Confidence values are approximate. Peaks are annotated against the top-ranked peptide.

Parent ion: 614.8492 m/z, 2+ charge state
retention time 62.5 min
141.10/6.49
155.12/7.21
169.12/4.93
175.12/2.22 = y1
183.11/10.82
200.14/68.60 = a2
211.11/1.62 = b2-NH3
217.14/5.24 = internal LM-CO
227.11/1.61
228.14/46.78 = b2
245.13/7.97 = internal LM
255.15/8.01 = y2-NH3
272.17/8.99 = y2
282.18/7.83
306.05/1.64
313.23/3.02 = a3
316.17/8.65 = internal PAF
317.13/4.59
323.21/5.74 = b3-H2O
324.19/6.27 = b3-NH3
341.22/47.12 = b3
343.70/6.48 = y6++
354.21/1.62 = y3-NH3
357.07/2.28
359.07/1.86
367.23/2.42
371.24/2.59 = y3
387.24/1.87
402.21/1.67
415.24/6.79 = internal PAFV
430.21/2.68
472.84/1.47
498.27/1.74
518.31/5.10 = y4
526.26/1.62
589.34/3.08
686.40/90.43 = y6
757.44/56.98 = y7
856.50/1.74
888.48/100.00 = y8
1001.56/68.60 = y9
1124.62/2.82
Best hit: NLLMAPAFVPR
Conf.: very high
Calculated mass: 1227.6798 Da; Mass error: +3.3 ppm; Backbone bonds with an ion: 8 of 10; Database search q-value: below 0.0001; Species: Brucella abortus

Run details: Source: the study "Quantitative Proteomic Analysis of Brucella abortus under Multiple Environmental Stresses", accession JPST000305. Sample source (organism): Brucella abortus. The sample was digested using trypsin. Instrument of acquisition: Q Exactive.